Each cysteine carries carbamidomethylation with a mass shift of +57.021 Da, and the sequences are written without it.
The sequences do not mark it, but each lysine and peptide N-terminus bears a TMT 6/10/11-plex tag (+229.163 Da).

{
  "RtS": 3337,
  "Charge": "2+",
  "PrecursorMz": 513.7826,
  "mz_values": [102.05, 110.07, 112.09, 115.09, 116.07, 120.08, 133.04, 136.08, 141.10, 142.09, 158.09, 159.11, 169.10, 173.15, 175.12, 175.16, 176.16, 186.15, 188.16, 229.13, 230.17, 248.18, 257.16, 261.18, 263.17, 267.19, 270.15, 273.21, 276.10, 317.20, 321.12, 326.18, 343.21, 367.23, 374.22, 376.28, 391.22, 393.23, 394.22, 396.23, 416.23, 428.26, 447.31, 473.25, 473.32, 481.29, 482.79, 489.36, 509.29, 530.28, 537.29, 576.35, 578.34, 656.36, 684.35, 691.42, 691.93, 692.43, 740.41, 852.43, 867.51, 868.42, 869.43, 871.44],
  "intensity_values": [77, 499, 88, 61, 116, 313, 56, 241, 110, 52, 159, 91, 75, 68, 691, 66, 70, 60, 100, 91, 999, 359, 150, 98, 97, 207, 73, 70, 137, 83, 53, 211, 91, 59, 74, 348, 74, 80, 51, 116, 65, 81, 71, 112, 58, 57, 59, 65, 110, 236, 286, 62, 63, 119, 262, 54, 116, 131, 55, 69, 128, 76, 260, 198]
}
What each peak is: 175.12: y1, 343.21: y3, 317.20: b1, 374.22: b2, 537.29: b3, 684.35: b4, 852.43: b6, 158.09: y1-17, 229.13: y2-17, 326.18: y3-17, 473.25: y4-17, 509.29: a3, 656.36: a4, 112.09: Imm-R-17, 120.08: Imm-F, 136.08: Imm-Y, 230.17: whole tag
First choice: SGYFPAR
Chance of being right: 90%
Modifications: only the fixed ones | Molecular formula: C45[13C]4H72N11[15N]O12 | Monoisotopic mass: 1025.5497 Da | Precursor error: +0.9 ppm | Backbone bonds with an ion: 5 of 6 | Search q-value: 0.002 | Species: Bos taurus

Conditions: This one is from Bos taurus. The study asked whether the serum proteome of dairy cows reveals biomarkers of retained placenta. Serum collected 12-24 h after calving from 9 cows with retained placenta and 6 with physiologic puerperium was compared by TMT-labelled LC-MS/MS, with each run holding five samples plus a pooled internal standard. Sample details: material: serum; time: 12-24 h after calving; mixed groups: retained placenta and physiologic puerperium samples plus pooled internal standard. The enzyme used for digestion was trypsin. Instrument for these spectra: Q Exactive.